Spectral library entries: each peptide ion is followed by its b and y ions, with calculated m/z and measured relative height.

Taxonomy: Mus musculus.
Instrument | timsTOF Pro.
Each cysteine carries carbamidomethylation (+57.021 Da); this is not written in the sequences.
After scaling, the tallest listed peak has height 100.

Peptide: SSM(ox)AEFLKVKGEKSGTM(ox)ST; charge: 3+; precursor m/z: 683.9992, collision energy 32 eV
522.186 100 (b5)
634.829 91 (y12++)
727.329 27 (y7)
764.906 73 (y14++)
829.427 57 (y15++)
856.372 65 (y8)
864.945 95 (y16++)
913.393 58 (y9)
981.979 57 (y18++)
1009.502 28 (b9)
1041.488 86 (y10)

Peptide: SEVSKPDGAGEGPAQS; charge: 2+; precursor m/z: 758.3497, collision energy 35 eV
316.150 84 (b3)
402.198 39 (y4)
403.182 68 (b4)
459.220 60 (y5)
531.277 57 (b5)
588.262 92 (y6)
645.284 63 (y7)
716.321 11 (y8)
743.357 49 (b7)
773.342 36 (y9)
800.378 41 (b8)
871.416 100 (b9)
928.437 44 (b10)
985.422 47 (y11)
1057.480 90 (b11)

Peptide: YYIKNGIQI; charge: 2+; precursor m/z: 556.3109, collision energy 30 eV
327.134 71 (b2)
440.218 50 (b3)
672.404 100 (y6)
682.356 42 (b5)
739.377 61 (b6)
785.488 49 (y7)
852.461 67 (b7)
948.551 39 (y8)
980.520 26 (b8)

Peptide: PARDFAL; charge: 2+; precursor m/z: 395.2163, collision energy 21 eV
325.198 38 (b3)
440.225 75 (b4)
587.294 69 (b5)
621.336 74 (y5)
658.331 100 (b6)
692.373 58 (y6)

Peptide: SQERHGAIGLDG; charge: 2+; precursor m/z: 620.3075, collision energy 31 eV
501.242 60 (b4)
545.293 100 (y6)
638.300 40 (b5)
695.322 46 (b6)
739.373 81 (y8)
766.359 81 (b7)
879.443 70 (b8)
895.474 48 (y9)
936.465 85 (b9)
1024.517 31 (y10)

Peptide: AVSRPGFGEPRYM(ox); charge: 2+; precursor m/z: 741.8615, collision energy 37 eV
329.117 39 (y2)
414.246 51 (b4)
582.270 100 (y4)
715.389 54 (b7)
772.410 19 (b8)
901.453 59 (b9)
1069.477 29 (y9)

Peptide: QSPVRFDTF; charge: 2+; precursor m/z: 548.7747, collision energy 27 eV
529.229 37 (y4)
568.320 13 (b5)
685.330 17 (y5)
715.389 21 (b6)
784.399 35 (y6)
830.416 31 (b7)
881.452 100 (y7)
931.463 18 (b8)
968.484 26 (y8)